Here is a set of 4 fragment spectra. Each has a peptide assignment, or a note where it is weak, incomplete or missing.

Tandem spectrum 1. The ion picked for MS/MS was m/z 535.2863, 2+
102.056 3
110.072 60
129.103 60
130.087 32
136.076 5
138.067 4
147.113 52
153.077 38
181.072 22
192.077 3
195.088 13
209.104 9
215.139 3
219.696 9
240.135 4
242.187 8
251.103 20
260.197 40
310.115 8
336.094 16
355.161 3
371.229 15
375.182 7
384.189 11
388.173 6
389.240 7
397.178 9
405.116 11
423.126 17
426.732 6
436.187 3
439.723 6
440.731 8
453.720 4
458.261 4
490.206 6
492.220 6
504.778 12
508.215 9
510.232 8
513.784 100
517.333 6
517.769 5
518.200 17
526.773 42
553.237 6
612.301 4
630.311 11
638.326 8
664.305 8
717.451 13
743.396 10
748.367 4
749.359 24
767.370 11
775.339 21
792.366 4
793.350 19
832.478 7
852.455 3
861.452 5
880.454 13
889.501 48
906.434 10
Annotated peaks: [(147.11, "y1+"), (260.20, "y2+"), (389.24, "y3+"), (517.33, "y4+"), (717.45, "y6+"), (832.48, "y7+"), (889.50, "y8+"), (181.07, "b1+"), (553.24, "b5+"), (129.10, "y1-H2O+"), (130.09, "y1-NH3+"), (242.19, "y2-H2O+"), (371.23, "y3-H2O+"), (664.31, "b6-NH3+"), (792.37, "b7-H2O+"), (793.35, "b7-NH3+"), (397.18, "b7-NH3++"), (906.43, "b8-NH3+"), (453.72, "b8-NH3++"), (153.08, "a1+"), (526.77, "precursor-NH3++"), (458.26, "internal-SLKE"), (102.06, "immonium E"), (110.07, "immonium H")]
ID: [Carbamyl]-HGDSLKEIK [0.90]
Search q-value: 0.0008; Neutral mass: 1068.558 Da; Residues whose order the peaks leave open: S4-L5

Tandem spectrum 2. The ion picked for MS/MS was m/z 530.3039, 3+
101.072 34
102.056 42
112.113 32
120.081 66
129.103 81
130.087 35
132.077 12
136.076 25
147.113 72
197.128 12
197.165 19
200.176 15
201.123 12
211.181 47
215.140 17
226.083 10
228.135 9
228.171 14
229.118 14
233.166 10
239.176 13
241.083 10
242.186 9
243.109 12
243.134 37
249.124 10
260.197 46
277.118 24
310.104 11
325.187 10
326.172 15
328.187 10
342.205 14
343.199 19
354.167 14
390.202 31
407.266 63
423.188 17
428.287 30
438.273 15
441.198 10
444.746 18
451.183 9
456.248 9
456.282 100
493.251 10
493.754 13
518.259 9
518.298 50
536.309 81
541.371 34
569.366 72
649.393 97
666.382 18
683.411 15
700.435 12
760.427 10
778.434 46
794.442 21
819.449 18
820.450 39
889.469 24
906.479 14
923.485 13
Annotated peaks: [(147.11, "y1+"), (260.20, "y2+"), (407.27, "y3+"), (536.31, "y4+"), (649.39, "y5+"), (778.43, "y6+"), (228.17, "b2+"), (343.20, "b3+"), (456.28, "b4+"), (569.37, "b5+"), (683.41, "b6+"), (342.21, "b6++"), (129.10, "y1-H2O+"), (130.09, "y1-NH3+"), (242.19, "y2-H2O+"), (518.30, "y4-H2O+"), (760.43, "y6-H2O+"), (889.47, "y7-NH3+"), (444.75, "y7-H2O++"), (325.19, "b3-H2O+"), (326.17, "b3-NH3+"), (438.27, "b4-H2O+"), (666.38, "b6-NH3+"), (794.44, "b7-NH3+"), (923.49, "b8-NH3+"), (200.18, "a2+"), (428.29, "a4+"), (541.37, "a5+"), (201.12, "internal-DL-CO"), (215.14, "internal-EI-CO"), (228.14, "internal-LN"), (229.12, "internal-DL"), (243.11, "internal-NQ"), (243.13, "internal-EI"), (249.12, "internal-EF-CO"), (277.12, "internal-EF"), (328.19, "internal-VDL"), (390.20, "internal-IEF"), (456.25, "internal-DLLN"), (101.07, "immonium Q"), (102.06, "immonium E"), (120.08, "immonium F")]
ID: KVDLLNQEIEFLK [0.99]
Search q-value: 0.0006; Neutral mass: 1587.890 Da; Termini: one end was not made by the enzyme; Residues whose order the peaks leave open: K1-V2

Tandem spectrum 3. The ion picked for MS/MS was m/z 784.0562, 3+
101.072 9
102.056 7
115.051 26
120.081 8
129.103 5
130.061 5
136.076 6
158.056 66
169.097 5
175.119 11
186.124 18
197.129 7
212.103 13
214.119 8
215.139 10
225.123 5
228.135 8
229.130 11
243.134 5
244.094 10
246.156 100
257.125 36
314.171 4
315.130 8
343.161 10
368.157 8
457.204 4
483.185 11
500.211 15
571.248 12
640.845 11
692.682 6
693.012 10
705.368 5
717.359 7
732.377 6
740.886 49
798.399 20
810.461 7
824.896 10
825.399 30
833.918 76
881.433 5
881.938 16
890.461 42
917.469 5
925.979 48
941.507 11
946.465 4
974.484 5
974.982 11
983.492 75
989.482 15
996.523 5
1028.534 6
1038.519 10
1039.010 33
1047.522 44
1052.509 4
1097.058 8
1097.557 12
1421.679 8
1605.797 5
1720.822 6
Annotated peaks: [(175.12, "y1+"), (246.16, "y2+"), (810.46, "y7+"), (996.52, "y9+"), (640.85, "y11++"), (705.37, "y12++"), (740.89, "y13++"), (798.40, "y14++"), (833.92, "y15++"), (890.46, "y16++"), (925.98, "y17++"), (983.49, "y18++"), (1047.52, "y19++"), (1097.06, "y20++"), (158.06, "b1+"), (257.13, "b2+"), (500.21, "b4+"), (571.25, "b5+"), (732.38, "y13-NH3++"), (825.40, "y15-NH3++"), (917.47, "y17-NH3++"), (974.48, "y18-H2O++"), (974.98, "y18-NH3++"), (1038.52, "y19-H2O++"), (1039.01, "y19-NH3++"), (368.16, "b3-NH3+"), (483.19, "b4-NH3+"), (130.06, "a1+"), (229.13, "a2+"), (228.14, "internal-VQ"), (244.09, "internal-QD"), (315.13, "internal-QDA"), (343.16, "internal-VQD"), (101.07, "immonium Q"), (102.06, "immonium E"), (1097.56, "y20++ isotope")]
ID: [Carbamyl]-NVQDAIADAEQRGEHALKDAR [0.80]
Neutral mass: 2349.147 Da

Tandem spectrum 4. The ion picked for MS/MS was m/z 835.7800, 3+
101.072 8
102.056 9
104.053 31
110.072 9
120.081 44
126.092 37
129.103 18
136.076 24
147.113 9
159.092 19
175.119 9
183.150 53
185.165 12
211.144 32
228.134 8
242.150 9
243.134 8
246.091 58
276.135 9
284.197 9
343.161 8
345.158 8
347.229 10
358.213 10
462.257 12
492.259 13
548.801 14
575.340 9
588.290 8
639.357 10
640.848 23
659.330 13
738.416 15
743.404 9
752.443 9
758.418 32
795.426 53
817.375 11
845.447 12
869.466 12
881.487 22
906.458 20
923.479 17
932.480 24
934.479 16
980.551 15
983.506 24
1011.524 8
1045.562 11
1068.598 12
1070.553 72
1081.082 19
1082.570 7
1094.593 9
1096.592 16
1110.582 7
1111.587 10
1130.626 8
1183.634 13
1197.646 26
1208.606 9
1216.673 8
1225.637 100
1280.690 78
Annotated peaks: [(147.11, "y1+"), (347.23, "y3+"), (462.26, "y4+"), (575.34, "y5+"), (795.43, "y7+"), (923.48, "y8+"), (1070.55, "y9+"), (1183.63, "y10+"), (1280.69, "y11+"), (640.85, "y11++"), (1081.08, "y19++"), (1130.63, "y20++"), (246.09, "b2+"), (345.16, "b3+"), (659.33, "b6+"), (869.47, "b8+"), (983.51, "b9+"), (492.26, "b9++"), (1096.59, "b10+"), (548.80, "b10++"), (1225.64, "b11+"), (129.10, "y1-H2O+"), (906.46, "y8-NH3+"), (1208.61, "b11-NH3+"), (1068.60, "a10+"), (1197.65, "a11+"), (183.15, "internal-PI-CO"), (211.14, "internal-PI"), (228.13, "internal-IN"), (243.13, "internal-LE"), (276.14, "internal-FQ"), (358.21, "internal-PIF"), (101.07, "immonium Q"), (102.06, "immonium E"), (104.05, "immonium M"), (120.08, "immonium F"), (136.08, "immonium Y")]
ID: MNVGTRPINLEPIFQGYIDSLK [0.99]
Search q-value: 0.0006; Neutral mass: 2504.318 Da; Termini: one end was not made by the enzyme; Residues whose order the peaks leave open: M1-N2, G4-R6, P7-I8, G16-Y17, S20-L21

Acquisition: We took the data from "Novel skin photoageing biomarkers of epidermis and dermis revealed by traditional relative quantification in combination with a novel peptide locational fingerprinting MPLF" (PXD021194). Organism: Homo sapiens. Epidermis and dermis were separated with EDTA and homogenised in 8 M urea, digested with trypsin SMART beads, reduced, alkylated, extracted with ethyl acetate and desalted on R3 resin; CSH C18 nanoLC, Q Exactive HF, data-dependent acquisition. Proteolytic enzyme: trypsin. Fragmentation type: HCD.